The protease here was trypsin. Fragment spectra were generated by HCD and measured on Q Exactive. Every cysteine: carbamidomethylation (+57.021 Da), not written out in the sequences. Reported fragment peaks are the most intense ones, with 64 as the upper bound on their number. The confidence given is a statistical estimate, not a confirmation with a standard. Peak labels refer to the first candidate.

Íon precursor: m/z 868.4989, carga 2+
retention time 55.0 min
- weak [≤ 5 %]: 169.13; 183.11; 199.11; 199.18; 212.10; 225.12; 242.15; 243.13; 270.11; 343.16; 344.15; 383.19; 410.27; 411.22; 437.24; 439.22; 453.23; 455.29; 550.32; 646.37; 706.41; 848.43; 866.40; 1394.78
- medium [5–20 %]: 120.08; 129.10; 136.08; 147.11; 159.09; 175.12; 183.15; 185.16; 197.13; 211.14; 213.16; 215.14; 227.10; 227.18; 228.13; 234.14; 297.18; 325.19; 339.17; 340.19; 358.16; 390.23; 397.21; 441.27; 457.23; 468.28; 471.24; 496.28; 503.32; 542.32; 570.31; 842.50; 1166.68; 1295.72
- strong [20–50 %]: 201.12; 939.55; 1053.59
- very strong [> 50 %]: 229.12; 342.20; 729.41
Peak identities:
147.11: y1
234.14: y2
390.23: y4
503.32: y5
729.41: y7
842.50: y8
939.55: y9
1053.59: y10
1166.68: y11
1295.72: y12
1394.78: y13
229.12: b2
342.20: b3
441.27: b4
570.31: b5
129.10: y1-H2O
201.12: a2
542.32: a5
183.15: internal PL-CO
185.16: internal LV-CO
199.11: internal PE-CO
199.18: internal LL-CO
211.14: internal PL
212.10: internal NP
213.16: internal LV
215.14: internal EI-CO
225.12: internal EI-H2O
227.10: internal PE
227.18: internal LL
228.13: internal IN
243.13: internal EI
325.19: internal INP
340.19: internal LPE
397.21: internal PEIG
437.24: internal PLPE
455.29: internal LLVE
496.28: internal PEIGV
550.32: internal PLPEI
ID: DLLVEINPLPEIGVSK - confident
Mods: none
Formula: C79H134N18O25
Residues the ladder does not order: D1-L2, P10-E11, G13-V14